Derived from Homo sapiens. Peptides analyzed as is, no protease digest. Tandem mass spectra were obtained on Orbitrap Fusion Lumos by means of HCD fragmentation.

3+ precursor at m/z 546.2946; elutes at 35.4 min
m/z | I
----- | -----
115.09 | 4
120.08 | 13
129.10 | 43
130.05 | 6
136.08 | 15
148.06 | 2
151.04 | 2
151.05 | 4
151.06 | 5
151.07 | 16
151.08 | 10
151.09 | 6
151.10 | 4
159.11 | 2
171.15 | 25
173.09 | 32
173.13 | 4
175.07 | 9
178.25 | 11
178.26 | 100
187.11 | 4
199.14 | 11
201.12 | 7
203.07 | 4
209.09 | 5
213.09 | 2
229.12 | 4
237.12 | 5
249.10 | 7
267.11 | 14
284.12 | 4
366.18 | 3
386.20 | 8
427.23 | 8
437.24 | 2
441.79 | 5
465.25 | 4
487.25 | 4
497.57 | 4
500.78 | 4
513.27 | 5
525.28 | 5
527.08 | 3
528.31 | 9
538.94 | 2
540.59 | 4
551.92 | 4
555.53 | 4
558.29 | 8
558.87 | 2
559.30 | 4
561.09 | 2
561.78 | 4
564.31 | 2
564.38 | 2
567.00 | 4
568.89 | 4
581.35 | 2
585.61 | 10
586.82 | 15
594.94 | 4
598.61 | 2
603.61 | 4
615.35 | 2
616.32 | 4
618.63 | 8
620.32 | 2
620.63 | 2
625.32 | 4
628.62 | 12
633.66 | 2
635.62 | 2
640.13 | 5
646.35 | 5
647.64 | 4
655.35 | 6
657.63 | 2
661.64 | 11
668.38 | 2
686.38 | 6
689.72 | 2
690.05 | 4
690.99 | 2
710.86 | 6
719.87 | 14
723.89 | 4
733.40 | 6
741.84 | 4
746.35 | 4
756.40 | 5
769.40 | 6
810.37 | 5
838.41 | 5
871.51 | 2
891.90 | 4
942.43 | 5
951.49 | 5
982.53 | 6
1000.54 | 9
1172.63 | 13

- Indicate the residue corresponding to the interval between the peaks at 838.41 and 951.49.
  Taking the difference yields 113.08, in agreement with leucine or isoleucine (L/I), residue mass 113.08.

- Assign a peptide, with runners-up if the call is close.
  VVEHPEFLKAGKEPG
Probability correct: 99%

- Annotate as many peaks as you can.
  F immonium at 120.08; a(2) at 171.15; y(2) at 173.09; b(2) at 199.14; y(3)-18 at 284.12; internal VEH at 366.18; internal AGKE at 386.20; y(12)^3 at 437.24; b(4) at 465.25; y(5) at 487.25; y(14)^3 at 513.27; y(6) at 558.29; y(11)^2 at 586.82; internal PEFLK at 615.35; y(12)-18^2 at 646.35; y(12)^2 at 655.35; b(12)^2 at 668.38; y(7) at 686.38; y(13)-18^2 at 710.86; y(13)^2 at 719.87; b(13)-18^2 at 723.89; y(14)^2 at 769.40; b(7) at 838.41; b(8) at 951.49; y(11) at 1172.63